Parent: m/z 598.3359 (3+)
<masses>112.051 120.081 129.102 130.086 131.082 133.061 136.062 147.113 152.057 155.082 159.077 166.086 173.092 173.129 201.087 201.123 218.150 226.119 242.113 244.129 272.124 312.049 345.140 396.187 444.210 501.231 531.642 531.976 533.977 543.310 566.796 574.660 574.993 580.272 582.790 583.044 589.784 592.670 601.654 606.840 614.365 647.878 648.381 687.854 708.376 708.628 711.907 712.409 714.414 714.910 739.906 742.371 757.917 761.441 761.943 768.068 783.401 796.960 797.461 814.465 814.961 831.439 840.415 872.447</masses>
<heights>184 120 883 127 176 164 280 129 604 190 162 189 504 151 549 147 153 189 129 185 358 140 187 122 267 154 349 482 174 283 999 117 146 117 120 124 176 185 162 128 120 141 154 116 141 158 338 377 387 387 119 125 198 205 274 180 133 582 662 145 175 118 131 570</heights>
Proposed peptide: AEAVQKSRKVDSKSLF
Reliability: almost certain, 99%
Chemical formula: C78H133N23O25
Monoisotopic mass: 1791.9843 Da
Explained intensity: 40%
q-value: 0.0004
Protein: Carbamoyl-phosphate synthase [ammonia], mitochondrial (CPS1, P31327)
Location: 1474-1489
Observed mass: 1791.986 Da
Stretches of unproven order: K6-D11, S12-S14
Identified fragments: [(120.081, "F immonium"), (166.086, "y1+"), (173.092, "a2+"), (201.087, "b2+"), (244.129, "a3+"), (272.124, "b3+"), (531.642, "y14+++"), (531.976, "y14+++ iso1"), (574.660, "y15+++"), (574.993, "y15+++ iso1"), (606.840, "b11++"), (647.878, "y11++"), (648.381, "y11++ iso1"), (711.907, "y12++"), (712.409, "y12++ iso1"), (757.917, "b14++"), (761.441, "y13++"), (761.943, "y13++ iso1"), (796.960, "y14++"), (797.461, "y14++ iso1"), (814.465, "b15++"), (814.961, "b15++ iso1")]

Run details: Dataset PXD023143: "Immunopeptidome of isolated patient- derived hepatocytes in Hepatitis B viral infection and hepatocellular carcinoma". The sample analysed here came from Homo sapiens. The study maps HLA class I peptides presented by primary hepatocytes isolated from liver tissue of patients with HBV infection and/or hepatocellular carcinoma, to find HBV-derived and tumour-associated antigen peptides for immunotherapy. Hepatocytes from tumour-free and tumour tissues were isolated without perfusion, HLA-I complexes were immunoprecipitated, and the eluted peptides were identified by LC-MS/MS. Sample conditions: extract: HLA-I bound peptides (immunoprecipitation). There was no protease digestion in this experiment. These are HCD spectra acquired on Orbitrap Fusion Lumos.